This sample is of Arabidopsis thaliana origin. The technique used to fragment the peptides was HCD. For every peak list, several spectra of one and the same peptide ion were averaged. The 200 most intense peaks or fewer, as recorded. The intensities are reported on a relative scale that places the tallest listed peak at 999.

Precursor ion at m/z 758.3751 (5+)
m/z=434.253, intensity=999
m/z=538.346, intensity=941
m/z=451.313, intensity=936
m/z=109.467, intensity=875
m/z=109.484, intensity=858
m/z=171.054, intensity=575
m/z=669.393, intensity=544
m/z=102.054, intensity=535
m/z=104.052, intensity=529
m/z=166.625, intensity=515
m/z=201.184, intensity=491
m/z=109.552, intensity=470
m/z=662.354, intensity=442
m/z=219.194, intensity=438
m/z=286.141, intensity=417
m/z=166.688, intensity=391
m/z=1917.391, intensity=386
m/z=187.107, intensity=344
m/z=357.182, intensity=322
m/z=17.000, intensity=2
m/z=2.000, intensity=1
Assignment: (itraq8)-EVEDSELADVAAVSAGNNDEIGNMIAEAMSK(itraq8)
Reliability: low, 60%
Not ruled out: anything else - low, 40%
Ions assigned:
102.05	E immonium
104.05	M immonium
286.14	internal ADV
434.25	b1
451.31	y1
538.35	y2
662.35	b3
669.39	y3